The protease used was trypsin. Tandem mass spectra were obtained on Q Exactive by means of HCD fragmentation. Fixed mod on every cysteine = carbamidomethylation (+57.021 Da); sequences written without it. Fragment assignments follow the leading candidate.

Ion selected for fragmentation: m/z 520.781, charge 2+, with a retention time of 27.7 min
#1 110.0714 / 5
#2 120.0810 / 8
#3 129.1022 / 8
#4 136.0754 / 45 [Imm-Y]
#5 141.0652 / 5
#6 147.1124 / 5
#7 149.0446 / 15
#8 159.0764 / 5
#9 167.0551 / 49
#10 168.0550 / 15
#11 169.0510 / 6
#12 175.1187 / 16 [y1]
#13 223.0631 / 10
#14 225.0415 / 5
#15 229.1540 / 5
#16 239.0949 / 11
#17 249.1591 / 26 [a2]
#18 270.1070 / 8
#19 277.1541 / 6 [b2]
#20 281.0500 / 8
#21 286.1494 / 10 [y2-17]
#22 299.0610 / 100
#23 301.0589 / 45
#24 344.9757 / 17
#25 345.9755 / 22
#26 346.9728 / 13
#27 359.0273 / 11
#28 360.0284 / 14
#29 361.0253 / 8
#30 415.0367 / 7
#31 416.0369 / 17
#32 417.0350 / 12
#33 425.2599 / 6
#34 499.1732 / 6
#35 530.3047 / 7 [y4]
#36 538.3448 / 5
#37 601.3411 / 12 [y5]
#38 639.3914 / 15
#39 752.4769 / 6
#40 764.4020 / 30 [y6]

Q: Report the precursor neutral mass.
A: 1039.547 Da, calculated as (m/z − 1.00728) × 2.

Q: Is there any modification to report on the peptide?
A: No.

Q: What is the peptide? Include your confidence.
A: YLYALNQR (high, 99%)

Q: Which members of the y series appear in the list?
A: y1, y4, y5 and y6.

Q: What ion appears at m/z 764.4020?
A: The ion y6 gives the peak at m/z 764.4020; it corresponds to the last 6 residues (YALNQR), charge 1+.

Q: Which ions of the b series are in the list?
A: b2.

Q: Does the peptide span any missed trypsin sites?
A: None present.